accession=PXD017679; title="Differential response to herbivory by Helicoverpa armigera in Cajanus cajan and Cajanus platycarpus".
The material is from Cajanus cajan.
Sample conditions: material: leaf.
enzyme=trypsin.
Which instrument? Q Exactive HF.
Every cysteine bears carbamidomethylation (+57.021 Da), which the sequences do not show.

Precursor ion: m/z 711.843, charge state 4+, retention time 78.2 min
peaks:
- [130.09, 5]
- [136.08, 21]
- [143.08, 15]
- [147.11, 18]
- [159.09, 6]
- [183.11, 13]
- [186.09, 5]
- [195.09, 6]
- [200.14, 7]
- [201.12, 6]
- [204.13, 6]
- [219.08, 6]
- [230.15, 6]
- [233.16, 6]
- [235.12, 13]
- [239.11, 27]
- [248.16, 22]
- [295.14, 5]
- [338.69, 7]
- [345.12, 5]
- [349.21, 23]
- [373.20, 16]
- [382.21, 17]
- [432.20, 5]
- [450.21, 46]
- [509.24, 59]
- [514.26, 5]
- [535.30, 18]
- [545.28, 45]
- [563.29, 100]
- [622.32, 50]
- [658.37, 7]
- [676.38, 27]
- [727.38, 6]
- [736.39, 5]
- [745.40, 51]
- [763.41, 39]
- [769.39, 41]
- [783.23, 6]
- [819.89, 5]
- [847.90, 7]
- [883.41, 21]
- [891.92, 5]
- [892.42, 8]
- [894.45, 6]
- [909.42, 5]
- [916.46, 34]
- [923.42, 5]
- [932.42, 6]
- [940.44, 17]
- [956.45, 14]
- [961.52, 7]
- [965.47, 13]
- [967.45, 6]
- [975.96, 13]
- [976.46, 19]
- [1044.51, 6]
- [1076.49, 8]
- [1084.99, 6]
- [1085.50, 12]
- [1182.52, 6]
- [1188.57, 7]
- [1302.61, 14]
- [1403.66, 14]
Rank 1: HTGPGILSMANAGPHTNGSQFFICTTK
Reliability: 0.99
Modifications: only the fixed ones
Monoisotopic mass: 2843.3483 Da
Share of listed intensity explained: 87%
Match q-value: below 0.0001
Organism: Cajanus cajan
Precursor neutral mass: 2843.343 Da
Order not shown by the fragments: H1-T2, G3-G5, G13-H15, G18-S19
Ions assigned: 147.11 y(1) +K, 248.16 y(2) +T, 349.21 y(3) +T, 509.24 y(4) +C, 622.32 y(5) +I, 769.39 y(6) +F, 916.46 y(7) +F, 1044.51 y(8) +Q, 1188.57 y(10) +GS, 1302.61 y(11) +N, 1403.66 y(12) +T, 847.90 y(15)²⁺ +GPH, 883.41 y(16)²⁺ +A, 940.44 y(17)²⁺ +N, 975.96 y(18)²⁺ +A, 1084.99 y(20)²⁺ +SM, 239.11 b(2) +HT, 450.21 b(5) +GPG, 563.29 b(6) +I, 676.38 b(7) +L, 338.69 b(7)²⁺, 763.41 b(8) +S, 382.21 b(8)²⁺, 894.45 b(9) +M, 130.09 y(1)-NH3, 230.15 y(2)-H2O, 967.45 y(18)-NH3²⁺, 1076.49 y(20)-NH3²⁺, 432.20 b(5)-H2O, 545.28 b(6)-H2O, 658.37 b(7)-H2O, 745.40 b(8)-H2O, 373.20 b(8)-H2O²⁺, 819.89 b(17)-H2O²⁺, 891.92 b(19)-H2O²⁺, 956.45 b(20)-NH3²⁺, 535.30 a(6), 183.11 int LS-H2O, 186.09 int AN, 201.12 int LS, 219.08 int SM, 235.12 int PH, 295.14 int FF, 892.42 b(19)-H2O²⁺ M+1, 976.46 y(18)²⁺ M+1, 1085.50 y(20)²⁺ M+1